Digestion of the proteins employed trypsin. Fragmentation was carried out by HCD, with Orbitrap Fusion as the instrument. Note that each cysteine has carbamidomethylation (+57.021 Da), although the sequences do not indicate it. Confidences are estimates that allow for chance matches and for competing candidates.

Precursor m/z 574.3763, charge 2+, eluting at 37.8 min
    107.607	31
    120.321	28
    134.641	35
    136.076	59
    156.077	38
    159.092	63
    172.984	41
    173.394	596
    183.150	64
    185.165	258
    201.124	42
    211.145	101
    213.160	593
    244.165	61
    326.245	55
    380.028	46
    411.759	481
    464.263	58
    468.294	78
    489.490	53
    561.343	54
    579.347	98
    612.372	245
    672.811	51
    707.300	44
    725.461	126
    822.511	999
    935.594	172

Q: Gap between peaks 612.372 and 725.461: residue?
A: Subtraction gives 113.089, which matches the residue mass of leucine or isoleucine (L/I) (113.084).

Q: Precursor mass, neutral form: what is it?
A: Result 1146.738 Da; calc: (m/z − 1.00728) × 2.

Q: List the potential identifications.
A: VLLPIGPLTPK (99%)

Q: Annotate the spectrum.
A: 822.51 (y8); 213.16 (b2); 411.76 (y8^2); 185.17 (a2); 612.37 (y6); 935.59 (y9); 725.46 (y7); 211.15 (internal LP); 579.35 (internal PIGPLT); 183.15 (internal LP-28); 244.17 (y2); 326.25 (b3)